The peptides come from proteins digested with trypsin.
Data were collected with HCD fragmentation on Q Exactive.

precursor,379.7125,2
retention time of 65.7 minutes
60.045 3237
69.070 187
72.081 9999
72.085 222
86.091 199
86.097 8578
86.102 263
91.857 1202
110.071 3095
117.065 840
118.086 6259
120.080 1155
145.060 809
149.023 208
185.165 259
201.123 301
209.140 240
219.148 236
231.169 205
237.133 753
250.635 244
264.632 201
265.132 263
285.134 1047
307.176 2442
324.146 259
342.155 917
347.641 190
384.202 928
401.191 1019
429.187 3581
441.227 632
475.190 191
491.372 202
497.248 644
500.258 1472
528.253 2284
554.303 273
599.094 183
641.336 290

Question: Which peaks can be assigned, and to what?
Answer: y1 118.086; y2 231.169; b2 145.060; b4 429.187; b5 528.253; b5 2+ 264.632; b6 641.336; a1 60.045; a2 117.065; a4 401.191; a5 500.258; internal HV-CO 209.140; internal HV 237.133; internal FH 285.134; internal GFH 342.155; internal FHV 384.202; immonium V 72.081; immonium L/I 86.097; immonium H 110.071; immonium F 120.080

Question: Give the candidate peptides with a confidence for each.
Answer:
1. SGFHVIV: fairly high, 90%

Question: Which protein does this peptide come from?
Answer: Uncharacterized peptidase YFR006W (YFR006W, P43590), residues 529 to 535.